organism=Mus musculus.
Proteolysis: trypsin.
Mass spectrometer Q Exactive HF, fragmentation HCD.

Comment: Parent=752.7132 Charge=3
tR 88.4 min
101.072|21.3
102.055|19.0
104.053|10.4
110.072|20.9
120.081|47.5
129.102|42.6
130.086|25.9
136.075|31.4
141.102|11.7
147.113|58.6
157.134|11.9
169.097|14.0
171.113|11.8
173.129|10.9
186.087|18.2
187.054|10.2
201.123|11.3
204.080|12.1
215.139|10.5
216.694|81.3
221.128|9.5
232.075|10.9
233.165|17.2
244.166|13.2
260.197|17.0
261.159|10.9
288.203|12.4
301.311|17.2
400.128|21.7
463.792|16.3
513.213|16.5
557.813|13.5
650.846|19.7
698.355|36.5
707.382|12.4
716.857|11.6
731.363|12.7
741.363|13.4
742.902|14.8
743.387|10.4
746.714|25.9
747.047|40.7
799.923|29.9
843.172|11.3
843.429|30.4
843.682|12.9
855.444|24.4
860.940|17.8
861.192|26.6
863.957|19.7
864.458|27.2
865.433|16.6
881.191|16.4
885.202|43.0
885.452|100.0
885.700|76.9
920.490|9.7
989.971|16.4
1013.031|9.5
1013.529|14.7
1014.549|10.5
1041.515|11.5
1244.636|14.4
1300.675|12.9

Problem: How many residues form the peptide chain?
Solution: Residues: 21.

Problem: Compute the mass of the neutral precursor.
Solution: Neutral mass: 2255.118 Da; formula: (m/z − 1.00728) × 3.

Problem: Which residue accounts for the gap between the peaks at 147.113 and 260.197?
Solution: Subtraction gives 113.084, which matches the residue mass of leucine or isoleucine (L/I) (113.084).

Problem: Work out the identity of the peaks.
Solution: 147.113 is y1 +K; 260.197 is y2 +L; 557.813 is y10^2; 1300.675 is y12 +AD; 650.846 is y12^2; 707.382 is y13^2 +I; 742.902 is y14^2 +A; 799.923 is y15^2 +N; 863.957 is y16^2 +Q; 920.490 is y17^2 +L; 1013.031 is y19^2 +AN; 232.075 is b2 +QC; 129.102 is y1-18; 130.086 is y1-17; 855.444 is y16-17^2; 400.128 is b4-17; 513.213 is b5-17; 989.971 is b19-18^2; 101.072 is a1; 204.080 is a2; 746.714 is p-18^3; 747.047 is p-17^3; 102.055 is immonium E; 864.458 is y16^2 isotope; 1013.529 is y19^2 isotope

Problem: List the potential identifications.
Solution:
* QCANLQNAIADAEQRGELALK | fairly confident

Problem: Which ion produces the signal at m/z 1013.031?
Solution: The m/z 1013.031 peak is y19^2, meaning the last 19 residues (ANLQNAIADAEQRGELALK), charge 2+.